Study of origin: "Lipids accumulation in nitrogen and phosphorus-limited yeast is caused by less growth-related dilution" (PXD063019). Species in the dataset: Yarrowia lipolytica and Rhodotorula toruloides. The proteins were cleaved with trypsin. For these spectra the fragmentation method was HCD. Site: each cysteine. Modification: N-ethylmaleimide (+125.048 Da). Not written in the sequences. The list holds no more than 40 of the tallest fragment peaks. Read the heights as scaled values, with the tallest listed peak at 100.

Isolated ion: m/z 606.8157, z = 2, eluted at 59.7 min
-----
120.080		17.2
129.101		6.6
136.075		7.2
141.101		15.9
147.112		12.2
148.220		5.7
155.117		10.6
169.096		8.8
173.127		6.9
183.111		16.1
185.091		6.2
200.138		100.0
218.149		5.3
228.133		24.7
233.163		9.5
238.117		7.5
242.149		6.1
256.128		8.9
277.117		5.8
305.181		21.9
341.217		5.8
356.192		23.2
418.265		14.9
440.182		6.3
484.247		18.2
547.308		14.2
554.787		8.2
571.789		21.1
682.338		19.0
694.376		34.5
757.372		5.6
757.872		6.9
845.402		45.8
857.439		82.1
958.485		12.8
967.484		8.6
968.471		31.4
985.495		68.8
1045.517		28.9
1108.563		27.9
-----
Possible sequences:
* NLQYFEISAK (99%)
Mods: none
Formula: C56H85N13O17
Precursor mass error: -1.5 ppm
Explained intensity: 65%
Cleavages seen: 8 of 9
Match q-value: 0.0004
Marked peaks:
ion	m/z
imm(F)	120.080
y(1)-H2O	129.101
imm(Y)	136.075
y(1)	147.112
a(2)	200.138
y(2)	218.149
b(2)	228.133
internal-LQ	242.149
internal-FE	277.117
y(3)	305.181
b(3)	356.192
y(4)	418.265
internal-YFE	440.182
y(8)-H2O^2	484.247
y(5)	547.308
y(6)	694.376
y(7)	857.439
y(8)-H2O	967.484
y(8)-NH3	968.471
y(8)	985.495